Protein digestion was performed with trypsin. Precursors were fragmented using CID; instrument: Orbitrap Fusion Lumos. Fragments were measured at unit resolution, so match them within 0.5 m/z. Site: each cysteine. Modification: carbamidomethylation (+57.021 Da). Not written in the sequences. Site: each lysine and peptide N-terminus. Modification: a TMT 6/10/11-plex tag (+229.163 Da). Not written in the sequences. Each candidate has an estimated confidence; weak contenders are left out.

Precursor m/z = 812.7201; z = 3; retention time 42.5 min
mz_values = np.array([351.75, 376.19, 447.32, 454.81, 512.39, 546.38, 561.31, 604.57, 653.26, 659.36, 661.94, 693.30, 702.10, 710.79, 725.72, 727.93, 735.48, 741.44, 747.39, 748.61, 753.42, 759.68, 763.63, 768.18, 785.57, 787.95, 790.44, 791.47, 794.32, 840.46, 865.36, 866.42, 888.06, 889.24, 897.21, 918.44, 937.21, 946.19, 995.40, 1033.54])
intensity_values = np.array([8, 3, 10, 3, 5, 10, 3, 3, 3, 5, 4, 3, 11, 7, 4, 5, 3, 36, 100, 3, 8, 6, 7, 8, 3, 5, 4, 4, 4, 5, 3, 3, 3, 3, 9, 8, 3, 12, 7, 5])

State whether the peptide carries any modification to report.
Yes, this peptide carries phosphorylation on S4 and phosphorylation on S6.

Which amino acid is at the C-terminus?
K, lysine.

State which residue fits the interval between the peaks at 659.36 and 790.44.
Here the gap is 131.08, a match for methionine (M) with its residue mass of 131.04.

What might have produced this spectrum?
{"KDHS[Phospho]DS[Phospho]DDQMLVAK": "99%"}

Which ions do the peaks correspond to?
y1 at 376.19, y2 at 447.32, y3 at 546.38, y4 at 659.36, y5 at 790.44, y6 at 918.44, y7 at 1033.54, b12++ at 995.40, b4-H3PO4++ at 454.81, b5-H3PO4++ at 512.39, b7-H3PO4++ at 653.26, b8-H3PO4++ at 710.79, b10-H3PO4++ at 840.46, b11-H3PO4++ at 897.21, b7++ or b2 at 702.10, b11++ or b12-H3PO4++ at 946.19

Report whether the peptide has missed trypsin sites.
1 skipped, after K1.